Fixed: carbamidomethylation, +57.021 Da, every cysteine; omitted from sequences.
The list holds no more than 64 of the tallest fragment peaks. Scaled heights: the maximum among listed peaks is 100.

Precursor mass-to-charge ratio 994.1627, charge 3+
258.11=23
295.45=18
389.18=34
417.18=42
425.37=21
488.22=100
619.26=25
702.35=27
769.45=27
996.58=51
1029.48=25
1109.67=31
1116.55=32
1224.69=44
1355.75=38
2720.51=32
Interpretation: QTGFAMLCSSSVQEVMDLGAVAHLSTIK, possible, 60%; another sequence or form, possible, 40%
Observed mass: 2979.466 Da
Peak identities:
258.11=23 "int QE"
295.45=18 "none"
389.18=34 "none"
417.18=42 "b4-17"
425.37=21 "none"
488.22=100 "b5-17"
619.26=25 "b6-17"
702.35=27 "none"
769.45=27 "y7"
996.58=51 "y10"
1029.48=25 "none"
1109.67=31 "y11"
1116.55=32 "y21^2"
1224.69=44 "y12"
1355.75=38 "y13"
2720.51=32 "none"

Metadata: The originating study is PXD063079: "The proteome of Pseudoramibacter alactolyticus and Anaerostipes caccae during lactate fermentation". The study's record names Anaerostipes caccae and Pseudoramibacter alactolyticus. Sample conditions: material: cells; time: mid-exponential phase. Digestion was done with trypsin. Recorded with HCD fragmentation (instrument: Q Exactive).